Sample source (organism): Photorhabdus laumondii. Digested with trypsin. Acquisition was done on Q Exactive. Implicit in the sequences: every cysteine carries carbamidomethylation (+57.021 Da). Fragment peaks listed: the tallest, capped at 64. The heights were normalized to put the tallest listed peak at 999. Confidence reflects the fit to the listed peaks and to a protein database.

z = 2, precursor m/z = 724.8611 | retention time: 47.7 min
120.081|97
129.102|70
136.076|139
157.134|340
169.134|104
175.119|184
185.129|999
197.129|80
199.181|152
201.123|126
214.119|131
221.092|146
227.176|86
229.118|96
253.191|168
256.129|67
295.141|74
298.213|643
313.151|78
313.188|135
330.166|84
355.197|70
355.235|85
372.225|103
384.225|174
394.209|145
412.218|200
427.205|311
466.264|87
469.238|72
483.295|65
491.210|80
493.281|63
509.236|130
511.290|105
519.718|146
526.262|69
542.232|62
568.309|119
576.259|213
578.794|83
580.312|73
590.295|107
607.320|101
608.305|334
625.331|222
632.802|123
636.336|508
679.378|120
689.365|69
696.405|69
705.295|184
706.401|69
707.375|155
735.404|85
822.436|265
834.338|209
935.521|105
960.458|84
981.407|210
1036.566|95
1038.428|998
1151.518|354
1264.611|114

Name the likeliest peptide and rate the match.
LALLGFEYDHDR 99%

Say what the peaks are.
120.081 [immonium F], 136.076 [immonium Y], 157.134 [a2], 175.119 [y1], 185.129 [b2], 199.181 [int LL-28], 227.176 [int LL], 298.213 [b3], 355.235 [int ALLG], 427.205 [y3], 491.210 [y7(2+)], 519.718 [y8(2+)], 542.232 [y4], 576.259 [y9(2+)], 632.802 [y10(2+)], 705.295 [y5], 834.338 [y6], 981.407 [y7], 1038.428 [y8], 1151.518 [y9]

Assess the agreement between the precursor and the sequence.
That is an error of -1.3 ppm, since the calculated m/z is 724.8621.

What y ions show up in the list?
y1, y3, y4, y5, y6, y7, y8, y9 and y10.

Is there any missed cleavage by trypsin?
None.